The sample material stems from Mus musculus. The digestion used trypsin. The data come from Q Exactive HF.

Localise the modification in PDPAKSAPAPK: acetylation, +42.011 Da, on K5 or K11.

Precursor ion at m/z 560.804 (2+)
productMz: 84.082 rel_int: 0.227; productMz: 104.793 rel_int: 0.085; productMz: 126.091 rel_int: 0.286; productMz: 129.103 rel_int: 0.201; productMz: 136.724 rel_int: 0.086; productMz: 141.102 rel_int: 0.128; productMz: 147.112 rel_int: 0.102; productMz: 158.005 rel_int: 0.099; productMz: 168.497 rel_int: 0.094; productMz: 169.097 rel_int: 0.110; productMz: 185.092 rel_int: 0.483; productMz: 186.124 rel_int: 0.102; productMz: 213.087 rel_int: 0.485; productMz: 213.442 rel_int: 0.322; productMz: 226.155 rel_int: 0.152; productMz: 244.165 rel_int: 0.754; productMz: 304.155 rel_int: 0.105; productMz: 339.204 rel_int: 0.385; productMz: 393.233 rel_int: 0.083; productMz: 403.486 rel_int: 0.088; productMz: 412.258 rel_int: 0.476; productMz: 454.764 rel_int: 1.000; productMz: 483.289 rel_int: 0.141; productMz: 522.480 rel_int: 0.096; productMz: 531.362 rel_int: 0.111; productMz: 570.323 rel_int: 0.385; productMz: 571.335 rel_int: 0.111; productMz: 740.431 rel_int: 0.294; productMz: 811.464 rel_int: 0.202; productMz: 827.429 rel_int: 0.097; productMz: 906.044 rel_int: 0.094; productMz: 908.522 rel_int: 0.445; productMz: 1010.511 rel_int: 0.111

The answer is K5, corresponding to PDPAK(ac)SAPAPK. The observation of y2 at 244.165, y4 at 412.258 and y6 at 570.323 is consistent with K5 and inconsistent with K11.

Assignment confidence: 0.99
Fragment ions:
y9(2+) 454.764
y2 244.165
b2 213.087
a2 185.092
y4 412.258
y9 908.522
int(PAK(ac)) 339.204
y6 570.323
y7 740.431
Imm-K(ac)-NH3 126.091
Imm-K-NH3 84.082
y8 811.464
y1-H2O 129.103
y2-H2O 226.155
y5 483.289
int(PA-CO) 141.102
int(PA) 169.097
y1 147.112